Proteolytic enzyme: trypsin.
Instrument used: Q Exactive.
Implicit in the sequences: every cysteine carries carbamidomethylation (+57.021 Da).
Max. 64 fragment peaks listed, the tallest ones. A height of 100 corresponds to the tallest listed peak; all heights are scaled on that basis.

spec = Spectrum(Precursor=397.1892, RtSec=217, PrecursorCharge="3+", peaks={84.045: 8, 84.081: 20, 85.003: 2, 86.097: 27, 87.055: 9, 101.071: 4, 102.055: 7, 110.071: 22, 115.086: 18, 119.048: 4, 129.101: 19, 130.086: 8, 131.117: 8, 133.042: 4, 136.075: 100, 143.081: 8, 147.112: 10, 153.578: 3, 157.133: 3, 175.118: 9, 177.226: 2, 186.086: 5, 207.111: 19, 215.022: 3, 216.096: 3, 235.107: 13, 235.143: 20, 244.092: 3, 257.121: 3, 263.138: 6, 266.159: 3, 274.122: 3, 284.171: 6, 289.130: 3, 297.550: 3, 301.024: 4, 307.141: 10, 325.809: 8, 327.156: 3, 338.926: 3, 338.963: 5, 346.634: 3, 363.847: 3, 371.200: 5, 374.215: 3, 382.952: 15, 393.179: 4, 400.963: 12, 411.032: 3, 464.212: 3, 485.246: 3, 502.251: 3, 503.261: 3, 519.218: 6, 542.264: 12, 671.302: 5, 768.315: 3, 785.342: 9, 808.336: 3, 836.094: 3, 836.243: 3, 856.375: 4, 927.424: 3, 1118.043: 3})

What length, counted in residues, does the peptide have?
Residue count: 11.

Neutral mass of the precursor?
The m/z less the proton mass (1.00728), all multiplied by 3, is 1188.546 Da.

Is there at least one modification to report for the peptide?
None to report.

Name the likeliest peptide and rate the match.
VYAANEGNSHK
Estimated confidence: 99%

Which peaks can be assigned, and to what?
84.045: imm(E-H2O) | 84.081: imm(K-NH3) | 87.055: imm(N) | 102.055: imm(E) | 110.071: imm(H) | 115.086: int. AA-CO | 129.101: y1-H2O | 130.086: y1-NH3 | 136.075: imm(Y) | 143.081: int. AA | 147.112: y1 | 186.086: int. AN | 207.111: int. YA-CO | 216.096: int. NE-CO | 235.107: int. YA | 235.143: a2 | 244.092: int. NE | 257.121: int. AAN | 263.138: b2 | 266.159: y2-H2O | 284.171: y2 | 327.156: y6-H2O++ | 371.200: y3 | 393.179: y7++ | 464.212: y9++ | 485.246: y4 | 542.264: y5 | 671.302: y6 | 768.315: y7-NH3 | 785.342: y7 | 856.375: y8 | 927.424: y9

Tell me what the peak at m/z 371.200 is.
The ion observed at m/z 371.200 is y3. It represents the last 3 residues (SHK), charge 1+.